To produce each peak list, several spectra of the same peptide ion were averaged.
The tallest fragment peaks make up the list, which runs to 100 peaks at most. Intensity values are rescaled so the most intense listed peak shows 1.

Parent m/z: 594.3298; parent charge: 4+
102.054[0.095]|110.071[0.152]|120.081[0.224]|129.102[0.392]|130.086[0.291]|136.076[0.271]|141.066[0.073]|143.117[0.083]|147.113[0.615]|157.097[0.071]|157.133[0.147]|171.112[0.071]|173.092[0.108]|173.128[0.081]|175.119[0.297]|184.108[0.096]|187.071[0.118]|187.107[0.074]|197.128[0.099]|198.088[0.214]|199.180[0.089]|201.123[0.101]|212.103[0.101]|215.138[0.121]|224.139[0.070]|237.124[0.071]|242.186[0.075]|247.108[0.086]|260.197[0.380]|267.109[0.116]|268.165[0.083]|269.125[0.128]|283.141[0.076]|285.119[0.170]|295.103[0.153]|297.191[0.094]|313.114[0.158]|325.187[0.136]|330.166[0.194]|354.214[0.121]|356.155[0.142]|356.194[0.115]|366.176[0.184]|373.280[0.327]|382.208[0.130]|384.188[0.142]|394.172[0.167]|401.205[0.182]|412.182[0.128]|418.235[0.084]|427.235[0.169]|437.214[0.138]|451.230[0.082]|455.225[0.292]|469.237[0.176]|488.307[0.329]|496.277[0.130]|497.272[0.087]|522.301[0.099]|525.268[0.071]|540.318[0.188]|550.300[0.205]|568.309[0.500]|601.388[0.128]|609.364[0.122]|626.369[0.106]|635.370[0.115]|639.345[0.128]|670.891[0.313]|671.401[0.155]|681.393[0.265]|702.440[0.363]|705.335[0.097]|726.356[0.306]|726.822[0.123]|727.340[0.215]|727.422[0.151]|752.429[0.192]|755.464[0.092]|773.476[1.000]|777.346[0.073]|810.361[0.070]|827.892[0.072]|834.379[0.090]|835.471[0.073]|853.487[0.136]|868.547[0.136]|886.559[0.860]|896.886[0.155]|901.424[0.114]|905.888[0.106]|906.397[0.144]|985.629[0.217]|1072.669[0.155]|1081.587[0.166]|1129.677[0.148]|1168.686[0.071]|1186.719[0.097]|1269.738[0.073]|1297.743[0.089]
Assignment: M[+15.9949]ALIVDPM[+15.9949]LATGGSVIATIDLLK (strong, 95%)
Modified residues: oxidation on M1 and oxidation on M8
Formula: C105H184N24O33S2
Calculated mass: 2373.2899 Da
Share of listed intensity explained: 40%
Source protein: Uracil phosphoribosyltransferase (upp, P0A8F0)
Position in protein: 125-147
Ions assigned: 147.11: y1; 260.20: y2; 373.28: y3; 488.31: y4; 601.39: y5; 702.44: y6; 773.48: y7; 886.56: y8; 985.63: y9; 1072.67: y10; 1129.68: y11; 129.10: y1-18; 130.09: y1-17; 242.19: y2-18; 755.46: y7-18; 868.55: y8-18; 1168.69: y12-18; 1269.74: y13-18; 635.37: y13-18(2+); 670.89: y14-18(2+); 268.17: b3-64; 427.24: b4-18; 330.17: int TID; 401.21: int ATID; 671.40: y14-18(2+)+i

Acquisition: Taxonomy: Escherichia coli. Fragmentation method: HCD.